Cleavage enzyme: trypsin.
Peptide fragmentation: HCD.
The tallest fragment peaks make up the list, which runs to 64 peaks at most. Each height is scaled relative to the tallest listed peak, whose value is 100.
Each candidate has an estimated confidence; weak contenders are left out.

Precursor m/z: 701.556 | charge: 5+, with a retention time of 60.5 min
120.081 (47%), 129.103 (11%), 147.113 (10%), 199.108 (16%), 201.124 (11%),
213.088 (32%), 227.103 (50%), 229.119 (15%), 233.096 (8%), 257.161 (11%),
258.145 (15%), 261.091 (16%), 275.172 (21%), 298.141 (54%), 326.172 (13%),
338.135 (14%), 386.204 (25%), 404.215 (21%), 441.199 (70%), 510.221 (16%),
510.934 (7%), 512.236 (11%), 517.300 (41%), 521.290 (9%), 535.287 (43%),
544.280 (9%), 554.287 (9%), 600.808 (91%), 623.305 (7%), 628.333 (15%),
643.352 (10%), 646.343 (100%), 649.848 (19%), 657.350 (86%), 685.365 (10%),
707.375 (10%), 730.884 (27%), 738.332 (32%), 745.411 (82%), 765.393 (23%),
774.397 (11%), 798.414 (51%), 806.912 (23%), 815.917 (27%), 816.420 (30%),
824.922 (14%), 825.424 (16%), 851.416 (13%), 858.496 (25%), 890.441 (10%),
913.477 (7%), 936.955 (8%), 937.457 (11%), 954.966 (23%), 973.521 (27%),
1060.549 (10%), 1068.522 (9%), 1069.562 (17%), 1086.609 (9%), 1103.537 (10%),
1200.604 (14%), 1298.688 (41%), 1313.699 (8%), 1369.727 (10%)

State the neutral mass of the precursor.
Applying (m/z − 1.00728) × 5 yields 3502.744 Da.

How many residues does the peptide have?
A total of 31 residues.

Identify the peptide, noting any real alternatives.
KAERDELAGVMIFSTMEPEAPDLDLVEIEQK
Posterior probability: 0.99

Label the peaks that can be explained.
147.113 (y1+), 275.172 (y2+), 404.215 (y3+), 517.300 (y4+), 646.343 (y5+), 745.411 (y6+), 858.496 (y7+), 973.521 (y8+), 1086.609 (y9+), 1298.688 (y11+), 649.848 (y11++), 1369.727 (y12+), 685.365 (y12++), 798.414 (y14++), 913.477 (b8+), 1069.562 (b10+), 535.287 (b10++), 1200.604 (b11+), 600.808 (b11++), 1313.699 (b12+), 657.350 (b12++), 730.884 (b13++), 774.397 (b14++), 824.922 (b15++), 890.441 (b16++), 954.966 (b17++), 1103.537 (b20++), 129.103 (y1-H2O+), 257.161 (y2-H2O+), 258.145 (y2-NH3+), 386.204 (y3-H2O+), 628.333 (y5-H2O+), 765.393 (b14-H2O++), 815.917 (b15-H2O++), 199.108 (int(EP-CO)), 201.124 (int(DL-CO)), 213.088 (int(PD)), 227.103 (int(EP)), 229.119 (int(DL)), 233.096 (int(TM)), 261.091 (int(ME)), 298.141 (int(PEA)), 326.172 (int(PDL)), 441.199 (int(PDLD)), 510.221 (int(PEAPD)), 554.287 (int(PDLDL)), 623.305 (int(PEAPDL)), 120.081 (imm F), 816.420 (b15-H2O++ 13C), 825.424 (b15++ 13C)